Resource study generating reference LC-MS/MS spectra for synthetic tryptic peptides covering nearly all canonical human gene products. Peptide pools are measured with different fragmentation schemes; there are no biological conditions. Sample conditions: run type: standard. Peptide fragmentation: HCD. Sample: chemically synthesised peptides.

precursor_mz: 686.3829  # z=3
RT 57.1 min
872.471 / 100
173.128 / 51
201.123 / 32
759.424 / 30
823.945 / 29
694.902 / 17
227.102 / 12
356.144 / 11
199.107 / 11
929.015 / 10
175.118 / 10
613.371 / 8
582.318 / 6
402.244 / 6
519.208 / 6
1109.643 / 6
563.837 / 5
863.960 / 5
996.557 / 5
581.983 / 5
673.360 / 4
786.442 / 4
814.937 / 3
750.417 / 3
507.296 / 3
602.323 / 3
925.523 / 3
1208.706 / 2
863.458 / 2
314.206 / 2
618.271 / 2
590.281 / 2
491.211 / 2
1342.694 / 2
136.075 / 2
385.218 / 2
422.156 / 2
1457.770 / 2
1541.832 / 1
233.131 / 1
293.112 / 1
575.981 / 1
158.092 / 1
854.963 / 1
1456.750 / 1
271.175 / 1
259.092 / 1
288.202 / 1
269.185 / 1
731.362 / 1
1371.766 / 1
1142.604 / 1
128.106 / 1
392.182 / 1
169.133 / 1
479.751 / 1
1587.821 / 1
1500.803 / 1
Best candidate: SIIPEEYVLARIAAENLR
How sure: 99%
Close rivals: none
Modifications: none | Precursor mass error: -2.3 ppm | Matched intensity: 95%
Labelled peaks: immonium Y (136.075), y1-NH3 (158.092), a2 (173.128), y1 (175.118), int(PE-CO) (199.107), b2 (201.123), int(PE) (227.102), int(EE) (259.092), y2-NH3 (271.175), y2 (288.202), int(EY) (293.112), b3 (314.206), int(PEE) (356.144), y3-NH3 (385.218), int(EYV) (392.182), y3 (402.244), int(EEY) (422.156), y9^2 (507.296), int(PEEY) (519.208), y10^2 (563.837), y15^3 (581.983), y15^3 isotope (582.318), y5 (602.323), y11^2 (613.371), int(PEEYV) (618.271), y6 (673.360), y12^2 (694.902), int(PEEYVL) (731.362), y13-H2O^2 (750.417), y13^2 (759.424), y7 (786.442), y14-H2O^2 (814.937), y14^2 (823.945), y15-H2O^2 (863.458), y15-NH3^2 (863.960), y15^2 (872.471), y8-NH3 (925.523), y16^2 (929.015), y9-NH3 (996.557), y10-NH3 (1109.643), y11-NH3 (1208.706), y12-NH3 (1371.766), y13-NH3 (1500.803)